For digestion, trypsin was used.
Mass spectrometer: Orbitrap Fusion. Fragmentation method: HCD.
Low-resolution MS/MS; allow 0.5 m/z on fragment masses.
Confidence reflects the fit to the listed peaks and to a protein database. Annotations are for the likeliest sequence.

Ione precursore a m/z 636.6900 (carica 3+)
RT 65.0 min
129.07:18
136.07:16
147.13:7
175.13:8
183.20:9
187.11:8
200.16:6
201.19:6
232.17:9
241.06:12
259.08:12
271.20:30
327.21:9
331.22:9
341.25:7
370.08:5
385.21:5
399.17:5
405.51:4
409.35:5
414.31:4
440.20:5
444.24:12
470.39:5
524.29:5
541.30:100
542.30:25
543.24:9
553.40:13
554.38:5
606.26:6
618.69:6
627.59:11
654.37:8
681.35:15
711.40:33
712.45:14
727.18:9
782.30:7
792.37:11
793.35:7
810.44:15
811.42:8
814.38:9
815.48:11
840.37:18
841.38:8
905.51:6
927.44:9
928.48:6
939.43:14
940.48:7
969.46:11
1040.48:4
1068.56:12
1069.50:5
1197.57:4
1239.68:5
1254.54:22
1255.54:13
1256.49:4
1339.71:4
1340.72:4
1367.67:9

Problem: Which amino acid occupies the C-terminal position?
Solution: That is arginine (R).

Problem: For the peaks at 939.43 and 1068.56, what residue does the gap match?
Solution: A residue mass of 129.04, that of glutamate (E), matches the observed gap of 129.13.

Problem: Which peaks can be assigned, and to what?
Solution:
y1: 175.13
y2: 232.17
y5 2+: 271.20
b3: 327.21
y3: 331.22
b6 2+: 341.25
b4: 440.20
y4: 444.24
b8 2+: 470.39
y5-NH3: 524.29
y5: 541.30
y5 13C: 542.30
b5: 553.40
b5 13C: 554.38
b11 2+: 627.59
y6: 654.37
b6: 681.35
y7: 711.40
y7 13C: 712.45
b7-H2O: 792.37
b7: 810.44
b7 13C: 811.42
y8: 840.37
y8 13C: 841.38
b8: 939.43
b8 13C: 940.48
y9: 969.46
b9: 1068.56
b9 13C: 1069.50
b10: 1197.57
b11: 1254.54
b11 13C: 1255.54
b12: 1367.67

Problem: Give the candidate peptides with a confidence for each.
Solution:
1. GIRLLQEEEEGLPLVGR	0.99